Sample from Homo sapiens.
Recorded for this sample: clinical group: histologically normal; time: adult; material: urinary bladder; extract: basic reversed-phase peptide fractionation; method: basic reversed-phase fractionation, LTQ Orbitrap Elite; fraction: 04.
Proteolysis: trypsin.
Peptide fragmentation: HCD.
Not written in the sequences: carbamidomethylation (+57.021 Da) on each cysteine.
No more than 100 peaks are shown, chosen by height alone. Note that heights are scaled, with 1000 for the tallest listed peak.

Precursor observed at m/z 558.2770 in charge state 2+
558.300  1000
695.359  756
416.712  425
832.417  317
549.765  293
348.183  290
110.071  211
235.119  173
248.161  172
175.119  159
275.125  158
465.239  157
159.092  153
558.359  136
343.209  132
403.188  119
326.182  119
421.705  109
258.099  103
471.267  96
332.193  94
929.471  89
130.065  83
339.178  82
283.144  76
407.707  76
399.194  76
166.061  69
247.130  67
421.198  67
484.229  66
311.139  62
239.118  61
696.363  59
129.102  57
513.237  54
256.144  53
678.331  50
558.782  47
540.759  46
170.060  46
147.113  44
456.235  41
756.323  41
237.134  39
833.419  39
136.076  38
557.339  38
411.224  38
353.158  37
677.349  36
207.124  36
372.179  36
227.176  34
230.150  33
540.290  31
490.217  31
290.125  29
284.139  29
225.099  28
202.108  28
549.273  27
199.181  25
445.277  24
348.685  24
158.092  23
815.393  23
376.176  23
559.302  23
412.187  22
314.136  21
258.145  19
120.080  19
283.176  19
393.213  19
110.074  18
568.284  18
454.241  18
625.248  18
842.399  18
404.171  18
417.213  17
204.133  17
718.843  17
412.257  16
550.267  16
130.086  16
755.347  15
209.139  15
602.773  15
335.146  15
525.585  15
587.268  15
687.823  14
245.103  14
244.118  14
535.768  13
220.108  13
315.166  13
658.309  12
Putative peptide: WPHHSQPAR (99%)
Modified residues: none; Elemental formula: C50H70N18O12; Monoisotopic mass: 1114.5421 Da; Cleavages seen: 6 of 8; Taxon: Homo sapiens; Neutral mass: 1114.539 Da; Order not shown by the fragments: H4-S5, P7-A8
Fragment matches: 110.071 = H immonium | 158.092 = y1-NH3+ | 159.092 = W immonium | 175.119 = y1+ | 207.124 = int PH-CO | 225.099 = int HS | 235.119 = int PH | 247.130 = int HH-CO | 256.144 = a2+ | 275.125 = int HH | 284.139 = b2+ | 326.182 = y3-NH3+ | 335.146 = int HSQ-H2O | 339.178 = y6-H2O++ | 343.209 = y3+ | 348.183 = y6++ | 348.685 = y6++ iso1 | 353.158 = int HSQ | 372.179 = int PHH | 403.188 = b3-H2O+ | 407.707 = y7-H2O++ | 416.712 = y7++ | 417.213 = y7++ iso1 | 421.198 = b3+ | 454.241 = y4-NH3+ | 456.235 = y8-H2O++ | 465.239 = y8++ | 471.267 = y4+ | 490.217 = int HHSQ | 540.290 = y5-H2O+ | 549.273 = parent-H2O++ | 549.765 = parent-NH3++ | 550.267 = parent-NH3++ iso1 | 587.268 = int PHHSQ | 677.349 = y6-H2O+ | 678.331 = y6-NH3+ | 695.359 = y6+ | 696.363 = y6+ iso1 | 756.323 = b6-NH3+ | 815.393 = y7-NH3+ | 832.417 = y7+ | 833.419 = y7+ iso1 | 929.471 = y8+